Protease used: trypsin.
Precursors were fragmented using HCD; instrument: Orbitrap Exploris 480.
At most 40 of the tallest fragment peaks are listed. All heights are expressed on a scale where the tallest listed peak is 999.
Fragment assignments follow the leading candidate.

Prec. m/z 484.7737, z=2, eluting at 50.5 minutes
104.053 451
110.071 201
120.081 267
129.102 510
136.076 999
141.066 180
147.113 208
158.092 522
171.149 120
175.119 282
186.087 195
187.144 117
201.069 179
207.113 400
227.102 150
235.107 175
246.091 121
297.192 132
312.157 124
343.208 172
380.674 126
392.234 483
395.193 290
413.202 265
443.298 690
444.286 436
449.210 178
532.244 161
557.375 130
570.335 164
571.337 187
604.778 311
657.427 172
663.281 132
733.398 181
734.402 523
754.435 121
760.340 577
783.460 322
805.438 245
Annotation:
- 147.113: y1
- 444.286: y4
- 783.460: y7
- 392.234: y7++
- 186.087: b2
- 129.102: y1-H2O
- 158.092: a2
Assignment: NAPEIPISK, 99%
Elemental formula: C43H73N11O14
Monoisotopic mass: 967.5338 Da
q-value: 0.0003
Measured neutral mass: 967.533 Da